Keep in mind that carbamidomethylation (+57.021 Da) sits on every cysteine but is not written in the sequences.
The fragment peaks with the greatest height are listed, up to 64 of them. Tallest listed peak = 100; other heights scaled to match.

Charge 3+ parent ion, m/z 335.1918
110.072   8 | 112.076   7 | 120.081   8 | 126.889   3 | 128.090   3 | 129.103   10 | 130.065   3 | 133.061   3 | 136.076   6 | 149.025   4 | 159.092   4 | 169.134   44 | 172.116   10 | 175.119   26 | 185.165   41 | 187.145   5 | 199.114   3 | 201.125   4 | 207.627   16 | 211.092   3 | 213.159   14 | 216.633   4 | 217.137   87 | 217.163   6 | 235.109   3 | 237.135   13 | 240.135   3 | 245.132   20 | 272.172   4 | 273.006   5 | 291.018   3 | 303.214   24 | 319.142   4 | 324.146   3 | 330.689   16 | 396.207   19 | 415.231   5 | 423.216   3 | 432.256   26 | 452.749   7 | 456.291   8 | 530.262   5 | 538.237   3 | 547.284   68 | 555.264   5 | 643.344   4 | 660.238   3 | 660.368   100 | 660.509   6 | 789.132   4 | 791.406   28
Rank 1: VLMLDEKR, 99%
Mods: none
Elemental formula: C43H78N12O13S
Error: +0.4 ppm
Bond coverage: 7 of 7
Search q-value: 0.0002
From protein: Glycine amidinotransferase, mitochondrial (GATM, P50440)
Residues: 362-369
Species: Homo sapiens
Observed mass: 1002.554 Da
Termini: one end was not made by the enzyme
Residues whose order the peaks leave open: none
Labelled peaks:
ion	m/z
y_1 +R	175.119
y_2 +K	303.214
y_3 +E	432.256
y_3++	216.633
y_4 +D	547.284
y_5 +L	660.368
y_5++	330.689
y_6 +M	791.406
y_6++	396.207
y_7++ +L	452.749
b_2 +VL	213.159
b_7++	415.231
y_3-H2O++	207.627
y_4-NH3	530.262
y_5-NH3	643.344
a_2	185.165
int(LM-CO)	217.137
int(LM)	245.132

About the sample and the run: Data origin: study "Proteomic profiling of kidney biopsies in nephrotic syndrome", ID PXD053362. The sample was sourced from Homo sapiens. enzyme=trypsin. Instrument and fragmentation method: Orbitrap Exploris 480, HCD.